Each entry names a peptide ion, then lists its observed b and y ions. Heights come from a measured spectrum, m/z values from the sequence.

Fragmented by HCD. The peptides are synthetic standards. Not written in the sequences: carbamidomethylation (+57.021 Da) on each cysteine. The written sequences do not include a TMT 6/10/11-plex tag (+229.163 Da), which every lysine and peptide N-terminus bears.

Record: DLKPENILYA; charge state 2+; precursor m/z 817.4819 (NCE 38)
253.118 5 y2
345.197 15 b1
458.281 6 b2
521.321 22 b5++
578.342 100 b6++
634.884 31 b7++
691.426 10 b8++
772.958 1 b9++
815.539 7 b3
1155.677 4 b6

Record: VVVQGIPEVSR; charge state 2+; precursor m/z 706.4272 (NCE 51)
175.119 53 y1
262.151 12 y2
329.239 100 b1
361.219 19 y3
428.307 69 b2
490.262 2 y4
527.375 37 b3
587.315 16 y5
655.434 24 b4
700.399 2 y6
712.456 31 b5
757.420 5 y7
825.540 2 b6
885.479 2 y8
984.547 2 y9
1083.616 3 y10

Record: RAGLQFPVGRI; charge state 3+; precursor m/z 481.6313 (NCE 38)
132.102 8 y1
193.639 5 b1++
257.669 10 b3++
271.176 26 y5++
288.203 5 y2
314.211 8 b4++
345.224 13 y3
378.240 69 b5++
451.774 62 b6++
500.301 21 b7++
514.330 3 b3
541.346 100 y5
549.835 23 b8++
578.345 15 b9++
627.414 10 b4
688.414 23 y6
755.473 15 b5
816.473 5 y7
902.541 8 b6
986.578 3 y9

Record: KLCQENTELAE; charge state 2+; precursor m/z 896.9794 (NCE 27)
148.060 2 y1
219.098 2 y2
332.182 1 y3
559.326 6 b5++
587.428 4 b1
616.347 10 b6++
666.871 17 b7++
700.512 2 b2
731.392 100 b8++
787.934 83 b9++
823.453 60 b10++
860.543 1 b3
988.601 2 b4
1117.644 3 b5
1231.687 2 b6
1332.735 2 b7
1461.777 2 b8

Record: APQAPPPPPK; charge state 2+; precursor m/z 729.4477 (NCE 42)
301.207 64 b1
376.276 38 y1
382.747 19 y5++
398.260 7 b2
431.273 10 y6++
473.328 42 y2
526.319 54 b3
570.381 92 y3
579.348 1 y9++
597.356 67 b4
667.434 100 y4
694.409 7 b5
764.487 38 y5
791.461 2 b6
861.540 14 y6
932.577 2 y7
1157.688 2 y9

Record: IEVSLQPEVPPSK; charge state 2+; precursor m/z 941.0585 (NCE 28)
343.254 8 b1
376.276 6 y1
463.308 2 y2
472.297 18 b2
560.361 10 y3
571.365 14 b3
657.413 100 y4
658.397 27 b4
756.482 8 y5
771.481 17 b5
885.524 1 y6
899.540 48 b6
982.577 33 y7
1110.636 2 y8
1125.635 15 b8
1223.720 2 y9
1224.704 19 b9
1310.752 3 y10
1409.820 1 y11
1538.863 1 y12

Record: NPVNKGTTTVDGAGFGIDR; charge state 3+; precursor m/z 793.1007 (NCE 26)
175.119 6 y1
344.213 6 b1
506.321 1 b5++
585.356 1 b7++
635.880 1 b8++
686.403 2 b9++
735.938 1 b10++
792.400 15 y8
793.451 100 b11++
857.480 1 b13++
885.991 2 b14++
907.427 2 y9
919.484 2 y16++
988.036 1 b16++
1017.544 7 y18++
1102.092 3 b18++
1366.660 1 y14

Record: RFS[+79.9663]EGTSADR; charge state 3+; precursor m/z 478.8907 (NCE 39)
175.119 100 y1
193.639 35 b1++
224.611 3 y4++
267.173 8 b2++
290.146 8 y2
350.673 3 b3++
361.183 15 y3
386.271 7 b1
448.215 44 y4
549.263 16 y5
606.284 32 y6
735.327 8 y7

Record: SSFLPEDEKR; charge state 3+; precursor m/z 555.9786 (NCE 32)
175.119 38 y1
266.692 34 y2++
317.202 6 b1
331.213 100 y3++
388.727 47 y4++
404.234 9 b2
501.775 24 y6++
551.303 45 b3
558.317 7 y7++
631.851 7 y8++
661.419 3 y3
664.387 58 b4
675.367 14 y9++
746.408 33 b9++
776.446 3 y4
890.482 14 b6
905.489 2 y5
1002.542 20 y6
1005.509 30 b7
1134.552 5 b8
1262.694 2 y8

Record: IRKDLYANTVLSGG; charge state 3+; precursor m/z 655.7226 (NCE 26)
133.061 16 y2
220.093 51 y3
333.177 20 y4
486.324 14 b4++
542.866 1 b5++
624.397 8 b6++
659.916 4 b7++
716.937 6 b8++
767.461 43 b9++
816.995 100 b10++
873.538 79 b11++
917.054 14 b12++

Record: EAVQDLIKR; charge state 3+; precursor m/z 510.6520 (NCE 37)
175.119 25 y1
266.692 1 y2++
323.234 2 y3++
359.213 12 b1
379.776 100 y4++
430.250 21 b2
437.290 3 y5++
501.319 7 y6++
529.318 28 b3
532.377 2 y2
550.853 8 y7++
586.372 19 y8++
645.461 1 y3
657.377 9 b4
678.419 23 b8++
758.545 3 y4
772.404 67 b5
873.572 3 y5
885.488 9 b6
998.572 4 b7
1001.630 3 y6
1100.699 1 y7
1171.736 1 y8